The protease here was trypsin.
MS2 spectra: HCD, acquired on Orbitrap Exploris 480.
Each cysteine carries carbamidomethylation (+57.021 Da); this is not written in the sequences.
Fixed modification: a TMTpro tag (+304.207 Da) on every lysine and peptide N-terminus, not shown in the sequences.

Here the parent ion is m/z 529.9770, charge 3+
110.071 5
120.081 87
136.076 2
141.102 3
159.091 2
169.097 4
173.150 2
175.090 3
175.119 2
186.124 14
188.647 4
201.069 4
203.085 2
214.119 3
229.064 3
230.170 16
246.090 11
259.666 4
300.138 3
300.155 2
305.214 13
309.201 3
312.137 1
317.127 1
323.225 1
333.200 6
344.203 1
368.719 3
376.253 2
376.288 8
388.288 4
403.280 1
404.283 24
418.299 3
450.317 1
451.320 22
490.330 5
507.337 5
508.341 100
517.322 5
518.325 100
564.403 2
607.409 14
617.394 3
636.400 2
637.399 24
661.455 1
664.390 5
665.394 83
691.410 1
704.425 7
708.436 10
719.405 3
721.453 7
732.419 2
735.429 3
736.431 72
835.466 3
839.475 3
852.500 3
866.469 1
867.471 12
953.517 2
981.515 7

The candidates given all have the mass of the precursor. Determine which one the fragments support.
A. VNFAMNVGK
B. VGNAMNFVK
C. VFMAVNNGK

VNFAMNVGK, choice A. Matching b and y ions: 11 for A, 2 for B and 6 for C.

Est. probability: 99%
Assigned peaks:
- 120.081: Imm-F
- 175.090: int(AM-CO)
- 186.124: int(NV-CO)
- 203.085: int(AM)
- 214.119: int(NV)
- 246.090: int(MN)
- 305.214: cleaved tag
- 317.127: int(AMN)
- 376.288: a1
- 404.283: b1
- 451.320: y1
- 490.330: a2
- 508.341: y2
- 518.325: b2
- 607.409: y3
- 637.399: a3
- 665.394: b3
- 704.425: y4-NH3
- 708.436: a4
- 719.405: b4-NH3
- 721.453: y4
- 736.431: b4
- 835.466: y5-NH3
- 839.475: a5
- 852.500: y5
- 867.471: b5
- 953.517: a6
- 981.515: b6